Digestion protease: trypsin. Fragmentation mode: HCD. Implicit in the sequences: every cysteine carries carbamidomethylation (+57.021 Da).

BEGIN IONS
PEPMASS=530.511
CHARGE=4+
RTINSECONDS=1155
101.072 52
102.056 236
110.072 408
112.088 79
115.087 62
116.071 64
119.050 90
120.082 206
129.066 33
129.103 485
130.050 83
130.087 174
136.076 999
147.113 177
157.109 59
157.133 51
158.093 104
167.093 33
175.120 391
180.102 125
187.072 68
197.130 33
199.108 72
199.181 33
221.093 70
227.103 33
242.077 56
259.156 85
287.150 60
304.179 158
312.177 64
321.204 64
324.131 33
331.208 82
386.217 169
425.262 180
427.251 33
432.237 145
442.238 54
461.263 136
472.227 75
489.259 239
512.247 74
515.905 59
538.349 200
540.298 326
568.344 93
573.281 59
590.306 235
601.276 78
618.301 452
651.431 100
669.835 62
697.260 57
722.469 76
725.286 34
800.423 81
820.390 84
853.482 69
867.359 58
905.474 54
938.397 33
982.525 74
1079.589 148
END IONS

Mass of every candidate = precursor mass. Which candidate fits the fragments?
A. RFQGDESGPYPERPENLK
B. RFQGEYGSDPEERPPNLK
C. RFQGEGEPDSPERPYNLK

B. Compare the matched b and y ions: 5 for A, 12 for B and 5 for C.

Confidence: 0.99
Fragment matches:
| m/z | ion |
|---|---|
| 101.072 | Q immonium |
| 102.056 | E immonium |
| 112.088 | R-NH3 immonium |
| 120.082 | F immonium |
| 129.103 | y1-H2O |
| 130.087 | y1-NH3 |
| 136.076 | Y immonium |
| 147.113 | y1 |
| 187.072 | int GE |
| 199.108 | int PE-CO |
| 221.093 | int YG |
| 227.103 | int PE |
| 287.150 | b2-NH3 |
| 304.179 | b2 |
| 427.251 | y7^2+ |
| 432.237 | b3 |
| 461.263 | a4 |
| 472.227 | b4-NH3 |
| 489.259 | b4 |
| 512.247 | int PEER |
| 540.298 | y9^2+ |
| 568.344 | y5 |
| 590.306 | a5 |
| 601.276 | b5-NH3 |
| 618.301 | b5 |
| 669.835 | y12^2+ |
| 820.390 | b7-H2O |
| 853.482 | y7 |
| 982.525 | y8 |
| 1079.589 | y9 |